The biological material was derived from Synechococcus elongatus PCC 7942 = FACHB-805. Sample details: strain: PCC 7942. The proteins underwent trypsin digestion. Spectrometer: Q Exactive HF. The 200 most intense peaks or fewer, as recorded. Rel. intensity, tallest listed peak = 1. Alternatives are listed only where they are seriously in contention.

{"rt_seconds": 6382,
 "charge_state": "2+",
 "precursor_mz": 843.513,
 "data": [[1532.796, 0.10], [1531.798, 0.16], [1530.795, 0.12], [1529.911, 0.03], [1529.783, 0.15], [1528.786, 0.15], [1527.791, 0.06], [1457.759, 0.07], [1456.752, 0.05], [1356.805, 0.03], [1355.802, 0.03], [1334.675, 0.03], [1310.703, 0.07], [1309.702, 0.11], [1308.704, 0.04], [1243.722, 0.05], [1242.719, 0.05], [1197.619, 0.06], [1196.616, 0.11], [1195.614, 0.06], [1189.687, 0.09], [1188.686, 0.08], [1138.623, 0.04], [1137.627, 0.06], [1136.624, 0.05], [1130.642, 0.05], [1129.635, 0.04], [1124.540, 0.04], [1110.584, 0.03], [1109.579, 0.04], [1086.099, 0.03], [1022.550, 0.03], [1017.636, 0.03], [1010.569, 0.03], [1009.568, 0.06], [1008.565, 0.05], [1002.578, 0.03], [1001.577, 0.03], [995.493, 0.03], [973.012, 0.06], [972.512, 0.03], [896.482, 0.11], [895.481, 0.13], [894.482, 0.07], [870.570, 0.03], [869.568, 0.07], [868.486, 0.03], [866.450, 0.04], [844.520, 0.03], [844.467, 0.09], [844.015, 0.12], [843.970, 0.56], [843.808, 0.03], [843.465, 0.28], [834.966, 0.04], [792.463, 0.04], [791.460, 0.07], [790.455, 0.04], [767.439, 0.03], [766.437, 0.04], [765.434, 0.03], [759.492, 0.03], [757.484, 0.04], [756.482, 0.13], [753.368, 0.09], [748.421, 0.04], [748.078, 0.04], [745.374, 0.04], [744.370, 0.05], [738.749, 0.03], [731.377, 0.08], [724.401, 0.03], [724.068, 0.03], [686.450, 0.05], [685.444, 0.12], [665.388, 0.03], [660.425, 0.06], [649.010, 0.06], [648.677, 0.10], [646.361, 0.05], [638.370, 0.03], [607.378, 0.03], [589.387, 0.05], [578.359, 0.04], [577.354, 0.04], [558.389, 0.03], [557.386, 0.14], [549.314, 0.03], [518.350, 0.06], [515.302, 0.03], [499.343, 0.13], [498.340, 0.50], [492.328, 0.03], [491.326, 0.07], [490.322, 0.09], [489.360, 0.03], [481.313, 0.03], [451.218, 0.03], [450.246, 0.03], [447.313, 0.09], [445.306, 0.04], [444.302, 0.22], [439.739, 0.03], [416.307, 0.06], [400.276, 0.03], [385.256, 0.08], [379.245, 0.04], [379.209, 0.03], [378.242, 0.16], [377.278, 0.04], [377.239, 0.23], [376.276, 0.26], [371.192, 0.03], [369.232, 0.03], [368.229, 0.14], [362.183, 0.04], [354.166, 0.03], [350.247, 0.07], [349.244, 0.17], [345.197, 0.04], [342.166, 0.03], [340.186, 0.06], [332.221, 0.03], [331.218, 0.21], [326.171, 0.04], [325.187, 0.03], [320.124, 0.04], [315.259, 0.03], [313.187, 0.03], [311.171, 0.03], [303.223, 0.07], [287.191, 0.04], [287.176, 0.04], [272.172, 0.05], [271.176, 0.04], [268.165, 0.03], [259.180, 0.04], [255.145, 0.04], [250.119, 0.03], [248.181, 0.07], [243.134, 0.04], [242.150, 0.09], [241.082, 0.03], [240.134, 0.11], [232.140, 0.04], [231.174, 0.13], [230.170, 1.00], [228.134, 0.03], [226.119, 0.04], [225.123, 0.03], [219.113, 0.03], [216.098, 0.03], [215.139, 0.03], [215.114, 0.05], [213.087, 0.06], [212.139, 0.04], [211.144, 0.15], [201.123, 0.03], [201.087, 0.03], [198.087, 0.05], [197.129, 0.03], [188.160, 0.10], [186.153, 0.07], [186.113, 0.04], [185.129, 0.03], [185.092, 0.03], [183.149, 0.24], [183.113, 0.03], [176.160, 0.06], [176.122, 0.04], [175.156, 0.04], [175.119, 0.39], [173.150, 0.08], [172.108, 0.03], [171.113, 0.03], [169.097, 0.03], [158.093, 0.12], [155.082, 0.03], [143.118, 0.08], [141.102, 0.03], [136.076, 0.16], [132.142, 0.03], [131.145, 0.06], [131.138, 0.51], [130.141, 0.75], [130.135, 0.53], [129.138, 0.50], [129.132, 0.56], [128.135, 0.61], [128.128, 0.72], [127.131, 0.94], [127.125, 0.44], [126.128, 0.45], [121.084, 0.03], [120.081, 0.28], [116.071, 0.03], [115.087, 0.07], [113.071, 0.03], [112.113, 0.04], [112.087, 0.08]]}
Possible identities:
#1 (tmt)-TLIQALFGDLPIR [almost certain, 99%]
Modifications: a TMT 6/10/11-plex tag on the N-terminus
Intensity explained: 55%
Cleavages seen: 9 of 12
Observed mass: 1685.011 Da
Order not fixed by the main ion series: F7-D9, P11-I12
Marked peaks: tag ion at 230.170; reporter ion at 127.131; reporter ion at 130.141; reporter ion at 128.128; reporter ion at 128.135; reporter ion at 129.132; reporter ion at 130.135; reporter ion at 131.138; reporter ion at 129.138; y4 at 498.340; reporter ion at 126.128; reporter ion at 127.125; y1 at 175.119; imm(F) at 120.081; b2 at 444.302; b1 at 331.218; b3 at 557.386; y3-17 at 368.229; tag ion 13C at 231.174; y4 13C at 499.343; b5 at 756.482; y1-17 at 158.093; b4 at 685.444; b9 13C at 1189.687; y3 at 385.256; imm(R-17) at 112.087; b9 at 1188.686; a1 at 303.223; b6 at 869.568; reporter ion at 131.145; a2 at 416.307; y11 13C at 1243.722; b4 13C at 686.450; y10 13C at 1130.642; y11 at 1242.719; y10 at 1129.635; y2-17 at 271.176; internal-FGD at 320.124; y1 13C at 176.122; internal-DLP at 326.171; b2 13C at 445.306; b5 13C at 757.484; internal-IQA at 313.187; b3 13C at 558.389; y4-17 at 481.313; b6 13C at 870.570; y9 at 1001.577; reporter ion 13C at 132.142; y12 13C at 1356.805; y12 at 1355.802; y9 13C at 1002.578; imm(F) 13C at 121.084; y3-17 13C at 369.232; b1 13C at 332.221